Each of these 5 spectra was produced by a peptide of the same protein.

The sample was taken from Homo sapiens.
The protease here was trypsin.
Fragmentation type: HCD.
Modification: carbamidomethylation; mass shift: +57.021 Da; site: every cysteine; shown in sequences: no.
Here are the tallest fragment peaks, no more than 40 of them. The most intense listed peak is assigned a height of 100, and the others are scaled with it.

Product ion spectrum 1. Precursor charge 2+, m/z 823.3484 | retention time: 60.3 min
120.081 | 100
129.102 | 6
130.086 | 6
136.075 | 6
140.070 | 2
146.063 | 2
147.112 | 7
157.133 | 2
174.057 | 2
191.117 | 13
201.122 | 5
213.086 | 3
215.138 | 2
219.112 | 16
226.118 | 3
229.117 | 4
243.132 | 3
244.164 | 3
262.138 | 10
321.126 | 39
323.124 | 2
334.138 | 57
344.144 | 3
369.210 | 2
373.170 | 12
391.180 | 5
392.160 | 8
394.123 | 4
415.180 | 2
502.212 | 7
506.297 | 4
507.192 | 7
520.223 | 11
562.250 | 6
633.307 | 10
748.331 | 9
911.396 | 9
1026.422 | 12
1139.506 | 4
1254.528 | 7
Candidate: (ac)-MFADLDYDIEEDK (0.99)
What each peak is: 120.081 imm. F, 129.102 y1-H2O, 130.086 y1-NH3, 136.075 imm. Y, 146.063 a1, 147.112 y1, 174.057 b1, 191.117 internal FA-CO, 201.122 internal DL-CO, 215.138 internal IE-CO, 219.112 internal FA, 229.117 internal DL, 243.132 internal IE, 262.138 y2, 321.126 b2, 334.138 internal FAD, 344.144 internal DLD, 373.170 y3-H2O, 391.180 y3, 392.160 b3, 394.123 internal DYD, 415.180 internal ADLD, 502.212 y4-H2O, 507.192 b4, 520.223 y4, 633.307 y5, 748.331 y6, 911.396 y7, 1026.422 y8, 1139.506 y9, 1254.528 y10

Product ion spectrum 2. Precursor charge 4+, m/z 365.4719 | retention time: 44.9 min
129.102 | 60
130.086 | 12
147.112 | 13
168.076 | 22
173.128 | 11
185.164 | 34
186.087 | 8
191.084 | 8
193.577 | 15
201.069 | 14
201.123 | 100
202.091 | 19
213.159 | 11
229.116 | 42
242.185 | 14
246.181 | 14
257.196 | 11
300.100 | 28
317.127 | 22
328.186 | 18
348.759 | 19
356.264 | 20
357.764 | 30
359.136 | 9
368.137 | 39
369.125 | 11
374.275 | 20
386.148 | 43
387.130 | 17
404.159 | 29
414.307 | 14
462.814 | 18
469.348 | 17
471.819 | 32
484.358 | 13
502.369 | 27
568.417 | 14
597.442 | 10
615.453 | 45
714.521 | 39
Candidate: QGMSLDIVLKKVK (0.99)
What each peak is: 129.102 y1-H2O, 130.086 y1-NH3, 147.112 y1, 168.076 b2-H2O, 173.128 internal SL-CO, 185.164 internal IV-CO, 186.087 b2, 201.123 internal SL, 213.159 internal IV, 229.116 internal LD, 242.185 internal LK, 246.181 y2, 257.196 internal KK, 300.100 b3-NH3, 317.127 b3, 328.186 internal DIV, 356.264 y3-H2O, 357.764 y6 2+, 374.275 y3, 386.148 b4-H2O, 387.130 b4-NH3, 404.159 b4, 414.307 y7 2+, 462.814 y8-H2O 2+, 469.348 internal VLKK, 471.819 y8 2+, 484.358 y4-H2O, 502.369 y4, 615.453 y5, 714.521 y6

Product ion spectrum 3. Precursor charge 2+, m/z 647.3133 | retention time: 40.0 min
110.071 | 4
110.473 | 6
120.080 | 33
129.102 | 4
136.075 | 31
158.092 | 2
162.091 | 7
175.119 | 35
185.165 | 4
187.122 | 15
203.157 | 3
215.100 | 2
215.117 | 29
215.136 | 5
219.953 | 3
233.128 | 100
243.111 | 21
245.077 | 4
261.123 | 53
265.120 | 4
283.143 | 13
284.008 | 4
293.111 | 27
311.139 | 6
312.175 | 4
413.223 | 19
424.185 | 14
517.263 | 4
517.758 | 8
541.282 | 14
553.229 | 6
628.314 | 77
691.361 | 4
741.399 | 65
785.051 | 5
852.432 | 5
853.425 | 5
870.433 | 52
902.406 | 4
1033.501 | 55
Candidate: (ac)-AFYELSQTHR (0.99)
What each peak is: 110.071 imm. H, 120.080 imm. F, 136.075 imm. Y, 158.092 y1-NH3, 175.119 y1, 233.128 a2, 243.111 b2-H2O, 261.123 b2, 283.143 internal FY-CO, 293.111 internal YE, 311.139 internal FY, 312.175 y2, 413.223 y3, 424.185 b3, 541.282 y4, 553.229 b4, 628.314 y5, 741.399 y6, 852.432 y7-H2O, 870.433 y7, 1033.501 y8

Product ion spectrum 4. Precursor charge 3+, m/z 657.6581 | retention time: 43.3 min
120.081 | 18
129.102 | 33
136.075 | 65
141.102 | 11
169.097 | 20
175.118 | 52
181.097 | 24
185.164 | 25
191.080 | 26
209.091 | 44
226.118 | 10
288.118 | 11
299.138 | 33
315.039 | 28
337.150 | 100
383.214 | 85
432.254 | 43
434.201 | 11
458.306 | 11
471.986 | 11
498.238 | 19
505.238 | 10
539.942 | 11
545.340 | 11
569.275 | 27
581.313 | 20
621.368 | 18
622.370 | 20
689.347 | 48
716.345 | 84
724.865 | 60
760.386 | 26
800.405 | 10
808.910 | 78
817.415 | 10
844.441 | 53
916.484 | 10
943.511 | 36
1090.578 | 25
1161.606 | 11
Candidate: EPQPAASEAFVKFADAHR (0.99)
What each peak is: 120.081 imm. F, 141.102 internal PA-CO, 169.097 internal PA, 175.118 y1, 209.091 b2-H2O, 226.118 internal PQ, 288.118 internal ASE, 337.150 b3-H2O, 383.214 y3, 434.201 b4-H2O, 498.238 y4, 505.238 b5-H2O, 569.275 y5, 581.313 y10 2+, 689.347 y12 2+, 716.345 y6, 724.865 y13 2+, 760.386 y14 2+, 800.405 y15-NH3 2+, 808.910 y15 2+, 844.441 y7, 943.511 y8, 1090.578 y9, 1161.606 y10

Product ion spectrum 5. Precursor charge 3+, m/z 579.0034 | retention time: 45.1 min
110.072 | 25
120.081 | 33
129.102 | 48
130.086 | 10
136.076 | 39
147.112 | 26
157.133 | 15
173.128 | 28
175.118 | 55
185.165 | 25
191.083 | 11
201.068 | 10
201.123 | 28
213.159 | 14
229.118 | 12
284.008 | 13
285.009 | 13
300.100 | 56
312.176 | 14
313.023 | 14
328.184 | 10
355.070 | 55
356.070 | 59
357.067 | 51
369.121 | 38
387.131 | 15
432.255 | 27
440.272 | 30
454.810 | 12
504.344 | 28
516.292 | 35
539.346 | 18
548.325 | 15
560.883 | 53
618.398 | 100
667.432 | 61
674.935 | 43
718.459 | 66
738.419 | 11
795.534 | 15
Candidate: (pyro)-QGMSLDIVLKKVKHR (0.99)
What each peak is: 110.072 imm. H, 173.128 internal SL-CO, 175.118 y1, 185.165 internal IV-CO, 201.123 internal SL, 213.159 internal IV, 229.118 internal LD, 300.100 b3, 312.176 y2, 328.184 internal DIV, 369.121 b4-H2O, 387.131 b4, 440.272 y3, 454.810 y7 2+, 504.344 y8 2+, 539.346 y4, 560.883 y9 2+, 618.398 y10 2+, 667.432 y5, 674.935 y11 2+, 718.459 y12 2+, 795.534 y6

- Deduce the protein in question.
  PRKCA-binding protein (PICK1, Q9NRD5).

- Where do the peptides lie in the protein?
  MFADLDYDIEEDK (1-13), QGMSLDIVLKKVK (110-122), QGMSLDIVLKKVKHR (110-124), AFYELSQTHR (176-185), EPQPAASEAFVKFADAHR (198-215).

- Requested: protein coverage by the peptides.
  In residues: 56 of 415, or 13%.